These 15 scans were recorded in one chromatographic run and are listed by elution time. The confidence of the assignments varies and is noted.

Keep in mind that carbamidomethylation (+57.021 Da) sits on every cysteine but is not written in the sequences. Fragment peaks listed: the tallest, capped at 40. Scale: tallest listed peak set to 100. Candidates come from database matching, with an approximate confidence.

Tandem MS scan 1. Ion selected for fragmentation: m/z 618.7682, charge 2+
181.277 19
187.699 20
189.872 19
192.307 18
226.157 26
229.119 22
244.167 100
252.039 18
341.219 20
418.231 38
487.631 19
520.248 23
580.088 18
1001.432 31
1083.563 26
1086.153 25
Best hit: unknown

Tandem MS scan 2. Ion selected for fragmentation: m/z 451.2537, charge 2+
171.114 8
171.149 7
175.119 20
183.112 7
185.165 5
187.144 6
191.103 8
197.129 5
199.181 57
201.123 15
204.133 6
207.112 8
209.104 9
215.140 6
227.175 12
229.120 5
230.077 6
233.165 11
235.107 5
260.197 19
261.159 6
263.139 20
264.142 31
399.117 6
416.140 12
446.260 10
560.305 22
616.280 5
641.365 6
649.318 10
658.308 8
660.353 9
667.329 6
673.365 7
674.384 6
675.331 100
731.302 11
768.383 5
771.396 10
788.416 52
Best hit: LLDNGELK (0.90)
Mods: none | Monoisotopic mass: 900.4916 Da | Matched intensity: 58% | Cleavages seen: 5 of 7
Identified fragments:
199.181,a2
201.123,int LD-28
227.175,b2
229.120,int LD
230.077,int DN
260.197,y2
416.140,int DNGE
446.260,y4
560.305,y5
658.308,y6-17
675.331,y6
771.396,y7-17
788.416,y7

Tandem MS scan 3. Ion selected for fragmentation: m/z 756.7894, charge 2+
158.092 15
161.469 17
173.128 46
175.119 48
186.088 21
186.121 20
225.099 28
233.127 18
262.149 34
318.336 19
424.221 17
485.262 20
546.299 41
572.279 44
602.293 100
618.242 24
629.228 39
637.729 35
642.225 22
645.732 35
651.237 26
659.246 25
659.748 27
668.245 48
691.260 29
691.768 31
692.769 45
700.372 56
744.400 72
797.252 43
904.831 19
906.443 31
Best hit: not identified

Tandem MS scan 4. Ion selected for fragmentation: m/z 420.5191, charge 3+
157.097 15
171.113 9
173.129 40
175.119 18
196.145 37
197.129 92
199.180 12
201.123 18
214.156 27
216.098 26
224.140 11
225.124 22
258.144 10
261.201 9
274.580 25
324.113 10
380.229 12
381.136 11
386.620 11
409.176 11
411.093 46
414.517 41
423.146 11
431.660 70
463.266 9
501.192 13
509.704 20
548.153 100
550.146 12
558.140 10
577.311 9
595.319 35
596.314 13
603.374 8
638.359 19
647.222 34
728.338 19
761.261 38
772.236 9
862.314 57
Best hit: no reliable match

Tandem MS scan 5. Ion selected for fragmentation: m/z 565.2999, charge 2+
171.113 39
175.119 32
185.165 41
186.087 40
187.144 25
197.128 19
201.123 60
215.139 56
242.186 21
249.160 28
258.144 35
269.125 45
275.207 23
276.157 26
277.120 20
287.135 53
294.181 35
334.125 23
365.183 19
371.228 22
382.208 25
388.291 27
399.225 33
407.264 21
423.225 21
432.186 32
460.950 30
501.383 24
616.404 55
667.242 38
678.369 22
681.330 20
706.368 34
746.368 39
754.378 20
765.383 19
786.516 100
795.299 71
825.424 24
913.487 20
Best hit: none found

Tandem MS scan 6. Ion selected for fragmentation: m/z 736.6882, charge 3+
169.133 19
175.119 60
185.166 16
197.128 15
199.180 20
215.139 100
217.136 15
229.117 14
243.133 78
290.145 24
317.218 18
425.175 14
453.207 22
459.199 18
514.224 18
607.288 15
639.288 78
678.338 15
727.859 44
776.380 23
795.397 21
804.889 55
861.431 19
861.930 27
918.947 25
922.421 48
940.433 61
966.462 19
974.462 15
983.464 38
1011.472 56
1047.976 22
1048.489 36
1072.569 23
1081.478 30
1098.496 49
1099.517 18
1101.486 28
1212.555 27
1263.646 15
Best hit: none found

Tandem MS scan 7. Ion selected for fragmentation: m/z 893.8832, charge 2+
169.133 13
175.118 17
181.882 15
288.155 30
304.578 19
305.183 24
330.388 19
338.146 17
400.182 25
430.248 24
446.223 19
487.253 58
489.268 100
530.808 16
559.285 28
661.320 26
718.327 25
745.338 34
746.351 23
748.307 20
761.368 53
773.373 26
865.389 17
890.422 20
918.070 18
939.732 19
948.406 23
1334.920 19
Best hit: none found

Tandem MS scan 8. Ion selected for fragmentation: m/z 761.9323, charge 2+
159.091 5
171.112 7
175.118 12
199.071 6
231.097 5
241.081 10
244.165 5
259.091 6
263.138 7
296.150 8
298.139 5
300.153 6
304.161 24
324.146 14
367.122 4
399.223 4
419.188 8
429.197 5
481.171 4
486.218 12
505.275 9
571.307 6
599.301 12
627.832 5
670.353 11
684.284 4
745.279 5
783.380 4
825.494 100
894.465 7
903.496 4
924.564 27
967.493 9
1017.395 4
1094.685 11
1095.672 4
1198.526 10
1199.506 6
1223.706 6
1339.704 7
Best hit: unidentified

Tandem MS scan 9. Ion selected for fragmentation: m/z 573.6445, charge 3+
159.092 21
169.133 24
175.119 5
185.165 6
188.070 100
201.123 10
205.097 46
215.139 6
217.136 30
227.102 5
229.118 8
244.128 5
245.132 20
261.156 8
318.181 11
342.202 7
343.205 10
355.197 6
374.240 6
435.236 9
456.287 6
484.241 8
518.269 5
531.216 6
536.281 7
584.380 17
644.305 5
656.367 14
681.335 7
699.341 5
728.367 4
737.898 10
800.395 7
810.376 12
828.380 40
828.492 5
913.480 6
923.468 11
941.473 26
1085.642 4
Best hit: unidentified

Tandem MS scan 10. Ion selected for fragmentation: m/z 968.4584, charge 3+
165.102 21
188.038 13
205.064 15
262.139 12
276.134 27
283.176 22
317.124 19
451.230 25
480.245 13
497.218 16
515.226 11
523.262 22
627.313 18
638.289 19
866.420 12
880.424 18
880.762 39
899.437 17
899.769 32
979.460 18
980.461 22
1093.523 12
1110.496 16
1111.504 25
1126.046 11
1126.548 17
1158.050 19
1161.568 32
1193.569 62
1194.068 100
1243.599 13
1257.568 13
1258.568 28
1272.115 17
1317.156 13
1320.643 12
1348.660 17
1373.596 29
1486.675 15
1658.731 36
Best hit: none found
Several fragments fit a peptide of similar m/z: FQGDLDFMNNIDAYNR, 2+, precursor 966.93. Ions: b2 276.134, y4 523.262, y5 638.289, y8 979.460, y9 1110.496, y10 1257.568

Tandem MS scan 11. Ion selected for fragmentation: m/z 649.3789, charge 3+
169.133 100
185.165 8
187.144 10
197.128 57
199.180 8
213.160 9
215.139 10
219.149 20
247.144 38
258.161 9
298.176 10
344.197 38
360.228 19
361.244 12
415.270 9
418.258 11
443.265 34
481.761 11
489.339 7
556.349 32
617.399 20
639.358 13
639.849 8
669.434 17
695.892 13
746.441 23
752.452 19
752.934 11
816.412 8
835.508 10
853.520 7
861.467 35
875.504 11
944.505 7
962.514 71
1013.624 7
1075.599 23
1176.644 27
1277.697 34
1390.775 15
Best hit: IKKASELQELNVFWIK (0.60)
Identified fragments:
752.452,b7-18
1176.644,y9

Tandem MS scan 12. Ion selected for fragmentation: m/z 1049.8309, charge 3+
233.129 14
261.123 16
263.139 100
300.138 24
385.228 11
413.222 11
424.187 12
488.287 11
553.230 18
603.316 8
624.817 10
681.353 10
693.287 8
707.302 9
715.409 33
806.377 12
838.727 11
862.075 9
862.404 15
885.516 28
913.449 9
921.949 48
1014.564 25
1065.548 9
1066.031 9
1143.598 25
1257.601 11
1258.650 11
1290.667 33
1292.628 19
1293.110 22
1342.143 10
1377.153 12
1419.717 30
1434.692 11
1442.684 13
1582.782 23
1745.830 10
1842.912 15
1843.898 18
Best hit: no peptide assigned
Several fragments fit a peptide of similar m/z: VGVPYYEFEEGLGAVEIAR, 2+, precursor 1049.53. Ions: y7 715.409, y9 885.516, y10 1014.564, y11 1143.598, y12 1290.667, y13 1419.717, y14 1582.782, y15 1745.830

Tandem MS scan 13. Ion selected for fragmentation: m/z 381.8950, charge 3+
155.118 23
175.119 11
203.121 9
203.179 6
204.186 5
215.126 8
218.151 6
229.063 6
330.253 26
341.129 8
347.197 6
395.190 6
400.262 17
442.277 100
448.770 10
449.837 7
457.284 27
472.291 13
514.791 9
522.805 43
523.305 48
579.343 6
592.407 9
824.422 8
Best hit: unassigned

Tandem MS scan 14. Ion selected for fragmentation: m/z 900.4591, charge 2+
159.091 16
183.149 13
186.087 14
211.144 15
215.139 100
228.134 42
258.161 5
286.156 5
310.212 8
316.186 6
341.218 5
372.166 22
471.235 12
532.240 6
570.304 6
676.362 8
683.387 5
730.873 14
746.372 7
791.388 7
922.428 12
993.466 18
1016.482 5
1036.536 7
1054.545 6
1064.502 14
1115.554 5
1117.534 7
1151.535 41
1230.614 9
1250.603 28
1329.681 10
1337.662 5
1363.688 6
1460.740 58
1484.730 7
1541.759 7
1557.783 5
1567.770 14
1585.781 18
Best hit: no confident match
Several fragments fit a peptide of similar m/z: LNIPIVSAAMDTVTEAR, 2+, precursor 900.98. Ions: b2 228.134, b3 341.218, y6 676.362, y7 791.388, y8 922.428, y9 993.466, y10 1064.502, y11 1151.535, y12 1250.603, y13 1363.688, y14 1460.740

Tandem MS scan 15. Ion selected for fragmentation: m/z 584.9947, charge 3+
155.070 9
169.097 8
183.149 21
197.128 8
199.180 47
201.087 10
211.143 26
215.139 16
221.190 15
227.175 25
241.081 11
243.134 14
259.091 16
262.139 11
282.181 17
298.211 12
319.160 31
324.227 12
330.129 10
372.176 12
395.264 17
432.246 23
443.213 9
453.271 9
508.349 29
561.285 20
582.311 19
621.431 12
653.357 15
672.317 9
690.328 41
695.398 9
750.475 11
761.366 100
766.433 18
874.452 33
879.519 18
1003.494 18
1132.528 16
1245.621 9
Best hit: IIAPIIEEIAEELGDK (0.99)
Mods: none | Monoisotopic mass: 1751.9557 Da | Matched intensity: 92% | Cleavages seen: 13 of 15 | Species: Aquifex aeolicus
Identified fragments:
169.097,int AP
183.149,int PI-28
199.180,a2
201.087,int AE
211.143,int PI
215.139,int IE-28
227.175,b2
241.081,int EE-18
243.134,int IE
259.091,int EE
262.139,y2
282.181,int IAP
298.211,b3
319.160,y3
324.227,int PII
330.129,int AEE
372.176,int IEE
395.264,b4
432.246,y4
443.213,int EEIA
453.271,int PIIE
508.349,b5
561.285,y5
582.311,int PIIEE
621.431,b6
672.317,y6-18
690.328,y6
695.398,int PIIEEI
750.475,b7
761.366,y7
874.452,y8
879.519,b8
1003.494,y9
1132.528,y10
1245.621,y11

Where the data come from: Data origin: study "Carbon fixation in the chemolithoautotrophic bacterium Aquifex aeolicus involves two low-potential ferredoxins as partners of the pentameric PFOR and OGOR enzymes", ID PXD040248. Sample organism: Aquifex aeolicus. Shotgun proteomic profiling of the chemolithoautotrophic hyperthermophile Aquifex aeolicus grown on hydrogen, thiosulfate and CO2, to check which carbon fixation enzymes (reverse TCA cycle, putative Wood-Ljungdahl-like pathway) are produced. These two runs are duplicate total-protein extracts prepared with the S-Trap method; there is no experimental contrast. Experimental condition: strain: VF5; material: cells; medium: SME mineral medium with thiosulfate under H2/CO2; time: late exponential phase; extract: total protein extract (5% SDS), S-Trap digestion. Cleaved with trypsin. Which instrument and fragmentation? Q Exactive and HCD.